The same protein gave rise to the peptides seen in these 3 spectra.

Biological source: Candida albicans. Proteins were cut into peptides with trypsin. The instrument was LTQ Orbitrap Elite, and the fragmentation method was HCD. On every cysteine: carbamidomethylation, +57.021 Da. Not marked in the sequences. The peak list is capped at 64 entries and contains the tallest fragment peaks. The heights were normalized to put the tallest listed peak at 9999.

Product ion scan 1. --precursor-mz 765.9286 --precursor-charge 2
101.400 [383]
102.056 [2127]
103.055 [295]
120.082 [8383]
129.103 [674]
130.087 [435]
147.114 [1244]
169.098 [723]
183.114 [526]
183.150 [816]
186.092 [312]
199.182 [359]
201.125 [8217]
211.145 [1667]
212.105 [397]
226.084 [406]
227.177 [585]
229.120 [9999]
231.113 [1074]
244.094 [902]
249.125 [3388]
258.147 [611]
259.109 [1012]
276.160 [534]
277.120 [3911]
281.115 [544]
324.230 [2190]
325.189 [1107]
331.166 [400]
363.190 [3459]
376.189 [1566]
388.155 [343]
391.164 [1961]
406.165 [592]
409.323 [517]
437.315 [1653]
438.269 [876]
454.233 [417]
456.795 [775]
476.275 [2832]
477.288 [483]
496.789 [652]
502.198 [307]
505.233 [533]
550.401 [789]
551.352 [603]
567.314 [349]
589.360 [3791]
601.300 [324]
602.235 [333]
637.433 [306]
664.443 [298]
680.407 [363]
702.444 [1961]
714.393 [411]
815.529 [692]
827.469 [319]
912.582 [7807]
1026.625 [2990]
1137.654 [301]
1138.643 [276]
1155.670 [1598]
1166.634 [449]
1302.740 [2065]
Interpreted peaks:
* 102.056 = imm. E
* 120.082 = imm. F
* 129.103 = y1-H2O
* 130.087 = y1-NH3
* 147.114 = y1
* 183.150 = int. PL-CO
* 199.182 = int. LI-CO
* 201.125 = a2
* 211.145 = int. PL
* 212.105 = int. NP
* 226.084 = int. EN-H2O
* 227.177 = int. LI
* 229.120 = b2
* 244.094 = int. EN
* 249.125 = int. EF-CO
* 258.147 = y2-H2O
* 259.109 = int. EF-H2O
* 276.160 = y2
* 277.120 = int. EF
* 324.230 = int. PLI
* 325.189 = int. NPL
* 363.190 = y3
* 376.189 = b3
* 388.155 = int. EFE-H2O
* 391.164 = int. FEN
* 406.165 = int. EFE
* 437.315 = int. PLIL
* 454.233 = int. ENPL
* 456.795 = y8++
* 476.275 = y4
* 505.233 = b4
* 550.401 = int. PLILL
* 589.360 = y5
* 637.433 = int. PLILLS
* 702.444 = y6
* 815.529 = y7
* 912.582 = y8
* 1026.625 = y9
* 1137.654 = y10-H2O
* 1138.643 = y10-NH3
* 1155.670 = y10
* 1302.740 = y11
Potential peptides:
#1 VEFENPLILLSEK | high

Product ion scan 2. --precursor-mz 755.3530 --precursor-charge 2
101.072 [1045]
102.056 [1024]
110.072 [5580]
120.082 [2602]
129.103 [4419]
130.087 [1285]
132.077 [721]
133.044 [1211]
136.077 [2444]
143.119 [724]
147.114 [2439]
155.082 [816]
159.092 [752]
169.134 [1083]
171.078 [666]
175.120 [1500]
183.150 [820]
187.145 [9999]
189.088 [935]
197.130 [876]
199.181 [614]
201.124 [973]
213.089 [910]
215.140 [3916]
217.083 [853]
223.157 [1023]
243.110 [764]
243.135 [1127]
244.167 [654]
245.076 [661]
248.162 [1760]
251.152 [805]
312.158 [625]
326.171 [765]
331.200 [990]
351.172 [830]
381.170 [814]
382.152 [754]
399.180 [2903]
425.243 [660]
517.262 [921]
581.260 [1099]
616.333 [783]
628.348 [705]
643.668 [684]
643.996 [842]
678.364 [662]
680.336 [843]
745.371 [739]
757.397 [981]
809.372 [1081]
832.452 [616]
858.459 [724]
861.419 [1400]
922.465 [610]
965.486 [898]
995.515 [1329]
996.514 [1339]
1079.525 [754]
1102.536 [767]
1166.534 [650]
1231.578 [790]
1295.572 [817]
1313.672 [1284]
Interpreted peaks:
* 102.056 = imm. E
* 129.103 = y1-H2O
* 130.087 = y1-NH3
* 147.114 = y1
* 187.145 = a2
* 197.130 = b2-H2O
* 215.140 = b2
* 326.171 = b3-H2O
* 351.172 = y3
* 517.262 = y5-CH4SO
* 581.260 = y5
* 616.333 = y6-CH4SO
* 680.336 = y6
* 809.372 = y7
* 858.459 = y8-CH4SO
* 922.465 = y8
* 1102.536 = y10-CH4SO
* 1166.534 = y10
* 1231.578 = y11-CH4SO
* 1295.572 = y11
Potential peptides:
#1 TLEDELEVTEGM(+15.99)K | fairly high

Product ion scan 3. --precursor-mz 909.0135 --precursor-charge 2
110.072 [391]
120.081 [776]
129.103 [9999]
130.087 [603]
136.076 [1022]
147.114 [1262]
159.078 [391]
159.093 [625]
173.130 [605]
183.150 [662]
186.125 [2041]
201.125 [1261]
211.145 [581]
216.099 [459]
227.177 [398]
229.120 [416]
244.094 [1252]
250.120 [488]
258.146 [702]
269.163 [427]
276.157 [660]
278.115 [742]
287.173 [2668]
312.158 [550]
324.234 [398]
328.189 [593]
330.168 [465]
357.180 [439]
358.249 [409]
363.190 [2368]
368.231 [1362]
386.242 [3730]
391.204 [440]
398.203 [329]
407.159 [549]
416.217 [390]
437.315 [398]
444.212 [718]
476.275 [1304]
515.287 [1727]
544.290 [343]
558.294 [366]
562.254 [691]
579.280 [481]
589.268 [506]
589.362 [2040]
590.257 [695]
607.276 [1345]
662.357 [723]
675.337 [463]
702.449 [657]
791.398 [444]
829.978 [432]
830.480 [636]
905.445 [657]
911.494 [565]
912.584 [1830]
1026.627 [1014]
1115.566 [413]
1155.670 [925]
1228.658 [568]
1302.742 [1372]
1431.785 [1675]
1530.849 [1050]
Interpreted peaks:
* 120.081 = imm. F
* 129.103 = y1-H2O
* 130.087 = y1-NH3
* 147.114 = y1
* 159.078 = b2
* 173.130 = int. LS-CO
* 183.150 = int. PL-CO
* 186.125 = int. GK
* 201.125 = int. LS
* 211.145 = int. PL
* 216.099 = int. EN-CO
* 227.177 = int. LI
* 229.120 = int. VE
* 244.094 = int. EN
* 258.146 = y2-H2O
* 269.163 = b3-H2O
* 276.157 = y2
* 287.173 = b3
* 312.158 = int. LSE-H2O
* 330.168 = int. LSE
* 358.249 = a4
* 363.190 = y3
* 368.231 = b4-H2O
* 386.242 = b4
* 437.315 = int. PLIL
* 476.275 = y4
* 515.287 = b5
* 558.294 = b10++
* 589.362 = y5
* 662.357 = b6
* 702.449 = y6
* 791.398 = b7
* 829.978 = y14++
* 830.480 = y14++ M+1
* 905.445 = b8
* 912.584 = y8
* 1026.627 = y9
* 1155.670 = y10
* 1228.658 = b11
* 1302.742 = y11
* 1431.785 = y12
* 1530.849 = y13
Potential peptides:
#1 TGKVEFENPLILLSEK | high

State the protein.
Heat shock protein 60, mitochondrial (HSP60, O74261).

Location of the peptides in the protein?
TLEDELEVTEGMK (198-210), TGKVEFENPLILLSEK (226-241), VEFENPLILLSEK (229-241).

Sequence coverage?
Covered: 29 of 566 residues = 5%.